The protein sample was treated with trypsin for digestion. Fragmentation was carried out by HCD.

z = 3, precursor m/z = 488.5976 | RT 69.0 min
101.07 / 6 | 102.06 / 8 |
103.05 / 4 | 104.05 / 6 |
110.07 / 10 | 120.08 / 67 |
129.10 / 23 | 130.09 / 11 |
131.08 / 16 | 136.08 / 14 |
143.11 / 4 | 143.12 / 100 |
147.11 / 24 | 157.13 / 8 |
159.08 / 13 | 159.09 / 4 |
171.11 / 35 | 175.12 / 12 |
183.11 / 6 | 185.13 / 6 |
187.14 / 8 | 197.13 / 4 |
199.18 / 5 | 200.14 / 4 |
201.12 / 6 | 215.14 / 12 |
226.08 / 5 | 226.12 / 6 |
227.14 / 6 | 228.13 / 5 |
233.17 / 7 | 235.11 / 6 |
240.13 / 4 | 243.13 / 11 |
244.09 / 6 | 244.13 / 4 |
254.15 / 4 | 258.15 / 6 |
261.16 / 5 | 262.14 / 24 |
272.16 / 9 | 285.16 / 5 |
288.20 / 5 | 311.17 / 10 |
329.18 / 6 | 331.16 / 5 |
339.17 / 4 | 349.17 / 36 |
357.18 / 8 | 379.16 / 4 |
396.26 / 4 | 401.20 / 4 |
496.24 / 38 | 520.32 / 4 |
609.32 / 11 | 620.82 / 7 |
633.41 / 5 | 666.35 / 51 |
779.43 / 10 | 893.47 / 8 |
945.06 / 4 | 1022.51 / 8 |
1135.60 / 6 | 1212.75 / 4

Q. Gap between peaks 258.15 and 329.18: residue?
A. The separation is 71.03, consistent with alanine (A) at residue mass 71.04.

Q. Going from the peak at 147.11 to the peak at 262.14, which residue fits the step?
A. The match is aspartate (D): gap 115.03, residue mass 115.03.

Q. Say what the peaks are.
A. 102.06 (E immonium), 120.08 (F immonium), 129.10 (y1-H2O+), 130.09 (y1-NH3+), 131.08 (int SA-CO), 143.12 (a2+), 147.11 (y1+), 157.13 (int AL-CO), 159.08 (int SA), 171.11 (b2+), 183.11 (int LS-H2O), 185.13 (int AL), 200.14 (int NL-CO), 201.12 (int LS), 215.14 (int LE-CO), 226.08 (int EN-H2O), 228.13 (int NL), 233.17 (int LF-CO), 235.11 (int FS), 240.13 (b3-H2O+), 243.13 (int LE), 244.09 (int EN), 244.13 (y2-H2O+), 254.15 (int LSA-H2O), 258.15 (b3+), 261.16 (int LF), 262.14 (y2+), 272.16 (int LSA), 285.16 (int NLG), 311.17 (b4-H2O+), 329.18 (b4+), 331.16 (y3-H2O+), 339.17 (int LEN-H2O), 349.17 (y3+), 357.18 (int LEN), 401.20 (int SALE), 496.24 (y4+), 609.32 (y5+), 666.35 (y6+), 779.43 (y7+), 893.47 (y8+), 1022.51 (y9+), 1135.60 (y10+)

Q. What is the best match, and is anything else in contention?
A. GLSALENLGLFSDK
Confidence in the match: 99%

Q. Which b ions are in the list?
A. b2, b3 and b4.